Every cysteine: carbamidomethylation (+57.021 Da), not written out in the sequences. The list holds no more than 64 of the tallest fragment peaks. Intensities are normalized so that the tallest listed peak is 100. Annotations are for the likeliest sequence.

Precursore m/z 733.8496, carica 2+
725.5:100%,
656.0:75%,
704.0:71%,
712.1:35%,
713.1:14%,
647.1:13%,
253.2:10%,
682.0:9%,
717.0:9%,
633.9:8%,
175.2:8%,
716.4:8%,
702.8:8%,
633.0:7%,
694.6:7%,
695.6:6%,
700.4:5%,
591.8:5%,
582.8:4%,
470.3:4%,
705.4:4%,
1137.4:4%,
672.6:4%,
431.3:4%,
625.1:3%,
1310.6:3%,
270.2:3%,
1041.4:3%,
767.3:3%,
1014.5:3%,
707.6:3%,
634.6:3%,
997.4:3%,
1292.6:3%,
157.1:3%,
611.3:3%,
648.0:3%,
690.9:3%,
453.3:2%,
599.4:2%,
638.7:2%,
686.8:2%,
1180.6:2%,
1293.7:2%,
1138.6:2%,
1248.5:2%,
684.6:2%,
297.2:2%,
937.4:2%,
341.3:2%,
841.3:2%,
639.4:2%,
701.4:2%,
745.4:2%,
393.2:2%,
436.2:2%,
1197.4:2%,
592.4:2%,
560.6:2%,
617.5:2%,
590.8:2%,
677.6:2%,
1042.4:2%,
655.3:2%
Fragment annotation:
mz,ion
175.2,y1+ +R
431.3,y3+ +QQ
639.4,y5+ +GE(+21.98)
767.3,y6+ +Q
997.4,y8+ +TE
599.4,y10++ +AE
270.2,b2+ +LR
470.3,b4+ +AE
700.4,b6+ +TE
1292.6,b11+
647.1,b11++
157.1,y1-H2O+
1180.6,y10-NH3+
253.2,b2-NH3+
453.3,b4-NH3+
701.4,b6+ isotope
1293.7,b11+ isotope
Likeliest peptide: LRAETEQGEQQR and a sodium ion in place of a proton (+21.982 Da), position not fixed by the fragments - fairly confident, 90%
Source protein: Plectin (PLEC, Q15149)
Species: Homo sapiens
Observed mass: 1465.685 Da

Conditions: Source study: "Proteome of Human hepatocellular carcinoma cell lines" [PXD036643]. Species sampled: Homo sapiens. Experimental condition: run type: fraction series; strain: HCCLM3; material: cultured cells; health: hepatocellular carcinoma; medium: DMEM with 10% fetal bovine serum; extract: whole-cell lysate tryptic peptides, high-pH reversed-phase fractionated; fraction: 1. Proteins were proteolysed with trypsin. Fragmentation was carried out by HCD, with Q Exactive HF as the instrument. MS2 resolution: low (0.5 m/z tolerance).